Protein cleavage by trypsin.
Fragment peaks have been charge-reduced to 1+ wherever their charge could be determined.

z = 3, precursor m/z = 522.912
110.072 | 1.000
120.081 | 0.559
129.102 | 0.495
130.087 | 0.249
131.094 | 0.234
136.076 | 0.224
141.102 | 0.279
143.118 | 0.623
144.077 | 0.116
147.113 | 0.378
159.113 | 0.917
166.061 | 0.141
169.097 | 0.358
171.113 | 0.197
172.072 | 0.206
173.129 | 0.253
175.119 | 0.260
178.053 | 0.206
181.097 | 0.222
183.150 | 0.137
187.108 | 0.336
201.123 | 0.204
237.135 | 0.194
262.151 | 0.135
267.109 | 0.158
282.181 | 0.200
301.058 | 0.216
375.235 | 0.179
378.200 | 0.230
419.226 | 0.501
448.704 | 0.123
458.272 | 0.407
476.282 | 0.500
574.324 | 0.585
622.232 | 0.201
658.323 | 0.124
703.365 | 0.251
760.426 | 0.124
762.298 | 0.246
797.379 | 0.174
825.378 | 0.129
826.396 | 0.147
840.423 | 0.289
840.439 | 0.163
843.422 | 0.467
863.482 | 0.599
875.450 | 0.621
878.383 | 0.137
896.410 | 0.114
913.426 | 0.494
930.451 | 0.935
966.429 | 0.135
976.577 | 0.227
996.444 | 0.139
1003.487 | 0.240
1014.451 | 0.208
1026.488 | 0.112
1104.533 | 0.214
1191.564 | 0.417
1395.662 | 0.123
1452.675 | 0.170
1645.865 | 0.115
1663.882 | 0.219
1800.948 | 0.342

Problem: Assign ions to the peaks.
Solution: y1 (147.113), y4 (378.200), y6 (574.324), y7 (703.365), y8 (840.423), y9 (1003.487), y10 (1104.533), y11 (1191.564), y13 (1395.662), y14 (1452.675), b2 (172.072), y1-H2O (129.102), y1-NH3 (130.087), a2 (144.077), imm H (110.072), imm F (120.081), imm Y (136.076)

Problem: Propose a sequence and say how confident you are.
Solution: NGGFSTYHEPVSGSK
How sure: near certain, 99%

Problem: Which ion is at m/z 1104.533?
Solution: m/z 1104.533 represents y10, namely the last 10 residues (TYHEPVSGSK), charge 1+.

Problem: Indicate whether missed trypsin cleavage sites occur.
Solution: No site was missed.

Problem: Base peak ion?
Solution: The peak at m/z 110.072 belongs to imm H, i.e. the immonium ion of histidine.